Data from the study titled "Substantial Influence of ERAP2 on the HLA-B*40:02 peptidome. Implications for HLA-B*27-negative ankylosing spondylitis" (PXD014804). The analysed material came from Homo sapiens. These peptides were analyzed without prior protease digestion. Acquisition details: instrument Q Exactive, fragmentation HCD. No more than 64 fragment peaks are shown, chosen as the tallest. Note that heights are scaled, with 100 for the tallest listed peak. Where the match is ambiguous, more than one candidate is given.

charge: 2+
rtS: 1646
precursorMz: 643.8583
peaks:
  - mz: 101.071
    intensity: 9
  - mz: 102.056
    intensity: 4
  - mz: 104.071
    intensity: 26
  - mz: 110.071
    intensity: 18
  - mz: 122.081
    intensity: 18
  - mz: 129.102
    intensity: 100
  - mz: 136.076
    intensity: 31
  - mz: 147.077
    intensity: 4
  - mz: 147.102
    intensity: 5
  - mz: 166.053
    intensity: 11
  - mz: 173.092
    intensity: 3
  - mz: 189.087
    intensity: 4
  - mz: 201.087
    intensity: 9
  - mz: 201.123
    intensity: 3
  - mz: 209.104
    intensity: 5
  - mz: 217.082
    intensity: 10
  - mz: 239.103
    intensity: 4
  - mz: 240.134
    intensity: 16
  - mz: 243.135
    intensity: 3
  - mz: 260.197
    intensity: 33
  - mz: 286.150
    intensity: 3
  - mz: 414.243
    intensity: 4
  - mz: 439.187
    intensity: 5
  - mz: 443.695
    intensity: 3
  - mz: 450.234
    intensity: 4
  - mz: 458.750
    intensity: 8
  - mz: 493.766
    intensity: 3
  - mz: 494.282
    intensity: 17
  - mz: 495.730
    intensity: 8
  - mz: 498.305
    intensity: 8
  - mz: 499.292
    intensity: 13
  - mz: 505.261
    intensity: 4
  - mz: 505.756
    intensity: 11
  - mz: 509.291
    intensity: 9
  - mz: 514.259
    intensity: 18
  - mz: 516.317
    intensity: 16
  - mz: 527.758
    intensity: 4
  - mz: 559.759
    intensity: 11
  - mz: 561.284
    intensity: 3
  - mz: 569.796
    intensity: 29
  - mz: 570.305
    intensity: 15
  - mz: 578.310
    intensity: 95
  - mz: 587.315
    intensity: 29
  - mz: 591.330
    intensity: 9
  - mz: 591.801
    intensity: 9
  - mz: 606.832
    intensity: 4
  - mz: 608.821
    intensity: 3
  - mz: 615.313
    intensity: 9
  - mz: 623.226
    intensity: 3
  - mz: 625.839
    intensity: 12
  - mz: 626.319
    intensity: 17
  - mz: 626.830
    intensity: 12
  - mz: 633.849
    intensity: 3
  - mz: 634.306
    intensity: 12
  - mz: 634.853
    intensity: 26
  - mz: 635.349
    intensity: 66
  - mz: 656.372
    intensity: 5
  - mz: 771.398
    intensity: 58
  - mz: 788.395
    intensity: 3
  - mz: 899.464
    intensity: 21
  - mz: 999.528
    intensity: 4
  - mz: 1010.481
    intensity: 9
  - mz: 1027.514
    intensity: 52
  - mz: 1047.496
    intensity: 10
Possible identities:
* KERELDQQKL, 0.99
Mods: none
Elemental formula: C54H95N17O19
Intensity explained: 52%
Bond coverage: 6 of 9
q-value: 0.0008
Species: Homo sapiens
Measured neutral mass: 1285.702 Da
Residues whose order the peaks leave open: K1-R3, E4-L5
Peak annotations: b9++ = 578.310, p-NH3++ = 635.349, b6 = 771.398, b8 = 1027.514, y2 = 260.197, b9-NH3++ = 569.796, p-H2O++ = 634.853, b7 = 899.464, b8++ = 514.259, y4 = 516.317, b2-H2O = 240.134, y4-NH3 = 499.292, b8-NH3++ = 505.756, imm Q = 101.071, b8-NH3 = 1010.481, y4-H2O = 498.305, b5 = 656.372, a8 = 999.528, b3 = 414.243, imm E = 102.056, b8-H2O++ = 505.261, b7++ = 450.234, internal EL = 243.135, internal ER = 286.150